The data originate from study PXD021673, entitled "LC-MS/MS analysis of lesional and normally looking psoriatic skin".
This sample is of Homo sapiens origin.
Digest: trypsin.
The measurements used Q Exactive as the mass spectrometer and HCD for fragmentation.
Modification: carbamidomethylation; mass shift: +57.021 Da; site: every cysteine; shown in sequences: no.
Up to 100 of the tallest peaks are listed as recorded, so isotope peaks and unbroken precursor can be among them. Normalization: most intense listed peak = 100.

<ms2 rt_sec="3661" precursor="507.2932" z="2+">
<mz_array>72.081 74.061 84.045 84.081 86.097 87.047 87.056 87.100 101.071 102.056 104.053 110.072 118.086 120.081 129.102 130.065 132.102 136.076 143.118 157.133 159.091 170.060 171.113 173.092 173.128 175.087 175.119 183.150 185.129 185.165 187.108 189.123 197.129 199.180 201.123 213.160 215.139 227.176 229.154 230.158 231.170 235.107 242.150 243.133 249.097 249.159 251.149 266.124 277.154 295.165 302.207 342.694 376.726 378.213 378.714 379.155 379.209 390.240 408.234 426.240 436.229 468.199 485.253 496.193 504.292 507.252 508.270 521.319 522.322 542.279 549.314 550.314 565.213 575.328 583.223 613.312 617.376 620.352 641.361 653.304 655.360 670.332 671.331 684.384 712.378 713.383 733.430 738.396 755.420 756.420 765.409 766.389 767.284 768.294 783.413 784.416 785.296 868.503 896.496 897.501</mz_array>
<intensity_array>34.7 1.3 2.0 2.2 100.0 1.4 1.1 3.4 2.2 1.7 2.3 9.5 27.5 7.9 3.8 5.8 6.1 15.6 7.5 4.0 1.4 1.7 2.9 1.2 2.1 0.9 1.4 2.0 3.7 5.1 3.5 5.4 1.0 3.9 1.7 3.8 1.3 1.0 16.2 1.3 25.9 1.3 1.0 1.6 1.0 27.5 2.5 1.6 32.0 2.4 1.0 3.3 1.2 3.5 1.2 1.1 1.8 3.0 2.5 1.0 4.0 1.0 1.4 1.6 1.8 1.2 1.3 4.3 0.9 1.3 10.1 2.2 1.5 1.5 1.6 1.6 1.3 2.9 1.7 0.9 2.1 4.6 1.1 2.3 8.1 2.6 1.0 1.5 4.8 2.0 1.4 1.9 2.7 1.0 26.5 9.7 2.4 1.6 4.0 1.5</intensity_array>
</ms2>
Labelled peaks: y1 118.086 | y2 231.170 | y3 302.207 | b2 171.113 | b4 436.229 | b5 549.314 | b6 712.378 | b7 783.413 | b8 896.496 | y2-18 213.160 | b7-18 765.409 | b7-17 766.389 | a2 143.118 | a4 408.234 | a5 521.319 | a6 684.384 | a7 755.420 | a8 868.503 | int(AL-28) 157.133 | int(AL) 185.129 | int(YA) 235.107 | int(LQ) 242.150 | int(LY-28) 249.159 | int(HL) 251.149 | int(QH) 266.124 | int(LY) 277.154 | int(LQH) 379.209 | int(HLYA) 485.253 | imm. V 72.081 | imm. Q-17 84.045 | imm. L/I 86.097 | imm. Q 101.071 | imm. H 110.072 | imm. Y 136.076 | imm. L/I 13C 87.100 | a5 13C 522.322 | b5 13C 550.314 | b6 13C 713.383 | a7 13C 756.420 | b7 13C 784.416 | b8 13C 897.501
Proposed peptides:
1. GLQHLYALV, probability 0.99
Mods: none | Formula: C48H76N12O12 | Monoisotopic mass: 1012.5706 Da | Precursor error: +1.3 ppm | Intensity explained: 74% | Backbone bonds with an ion: 6 of 8 | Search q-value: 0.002 | Protein's organism: Homo sapiens | Neutral mass: 1012.572 Da